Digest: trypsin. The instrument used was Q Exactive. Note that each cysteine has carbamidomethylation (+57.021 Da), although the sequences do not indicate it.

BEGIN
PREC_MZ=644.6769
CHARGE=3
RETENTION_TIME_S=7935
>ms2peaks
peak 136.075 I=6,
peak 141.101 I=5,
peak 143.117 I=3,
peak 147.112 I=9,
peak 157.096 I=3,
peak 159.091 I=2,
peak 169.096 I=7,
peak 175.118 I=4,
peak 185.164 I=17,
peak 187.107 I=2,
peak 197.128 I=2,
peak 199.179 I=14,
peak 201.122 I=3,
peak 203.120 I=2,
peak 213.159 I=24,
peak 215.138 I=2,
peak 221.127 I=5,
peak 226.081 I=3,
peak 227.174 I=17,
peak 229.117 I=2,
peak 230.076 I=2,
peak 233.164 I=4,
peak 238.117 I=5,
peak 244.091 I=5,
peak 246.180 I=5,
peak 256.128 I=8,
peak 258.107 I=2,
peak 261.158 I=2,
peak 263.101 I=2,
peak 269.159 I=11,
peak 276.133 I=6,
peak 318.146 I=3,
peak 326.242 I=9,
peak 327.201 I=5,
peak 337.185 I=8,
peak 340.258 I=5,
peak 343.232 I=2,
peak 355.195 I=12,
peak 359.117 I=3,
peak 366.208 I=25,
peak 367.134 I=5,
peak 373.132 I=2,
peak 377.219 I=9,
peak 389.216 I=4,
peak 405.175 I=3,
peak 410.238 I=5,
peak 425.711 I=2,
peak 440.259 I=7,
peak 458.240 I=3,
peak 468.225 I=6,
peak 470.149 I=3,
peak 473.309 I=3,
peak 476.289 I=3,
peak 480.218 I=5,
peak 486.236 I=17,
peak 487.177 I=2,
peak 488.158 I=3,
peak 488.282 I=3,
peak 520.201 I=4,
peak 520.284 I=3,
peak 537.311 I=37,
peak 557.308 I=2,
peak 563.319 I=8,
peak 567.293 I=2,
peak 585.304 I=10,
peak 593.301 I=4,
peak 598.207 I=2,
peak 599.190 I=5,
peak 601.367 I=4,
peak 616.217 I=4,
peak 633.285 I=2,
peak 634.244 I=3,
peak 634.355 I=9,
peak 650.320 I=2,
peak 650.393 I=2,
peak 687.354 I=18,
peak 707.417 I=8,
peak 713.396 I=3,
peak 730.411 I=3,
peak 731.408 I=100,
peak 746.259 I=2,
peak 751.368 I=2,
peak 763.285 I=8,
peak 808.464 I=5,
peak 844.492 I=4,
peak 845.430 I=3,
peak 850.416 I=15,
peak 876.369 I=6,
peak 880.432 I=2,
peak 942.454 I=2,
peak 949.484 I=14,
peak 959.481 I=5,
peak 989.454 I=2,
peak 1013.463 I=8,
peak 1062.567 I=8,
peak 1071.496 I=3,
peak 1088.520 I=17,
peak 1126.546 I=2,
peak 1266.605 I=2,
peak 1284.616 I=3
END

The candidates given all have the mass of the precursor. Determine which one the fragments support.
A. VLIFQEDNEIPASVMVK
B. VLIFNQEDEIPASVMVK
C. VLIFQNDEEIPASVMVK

A - VLIFQEDNEIPASVMVK. The counts of b and y ions that match are 17 for A, 14 for B and 15 for C.

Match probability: 0.99
Interpreted peaks: y7 = 731.408, y7++ = 366.208, b2 = 213.159, a2 = 185.164, internal PASVM = 486.236, b9 = 1088.520, internal PASV = 355.195, internal PASVMV = 585.304, b3 = 326.242, y6 = 634.355, y1 = 147.112, y3 = 377.219, y5 = 563.319, internal PAS = 256.128, internal PAS-H2O = 238.117, y2 = 246.180, b8 = 959.481, internal FQED = 520.201, b5 = 601.367, y8 = 844.492, internal IFQ = 389.216, internal FQE = 405.175, internal SVM = 318.146, b9-NH3 = 1071.496, internal EDN = 359.117, b6 = 730.411, b7 = 845.430, b4 = 473.309, y4 = 476.289, internal EDNE = 488.158, internal QED = 373.132, internal QEDN = 487.177, b8-NH3 = 942.454
Apparently also in the isolation window: DNHLLGTFDLTGIPPAPR/3 at m/z 645.34, with y1 = 175.118, b2 = 230.076, b3 = 367.134, y4 = 440.259, b4 = 480.218, y5 = 537.311, b5 = 593.301, b6 = 650.320, y6 = 650.393, y7 = 707.417, b7 = 751.368, y8 = 808.464, b9 = 1013.463, b10 = 1126.546, b12 = 1284.616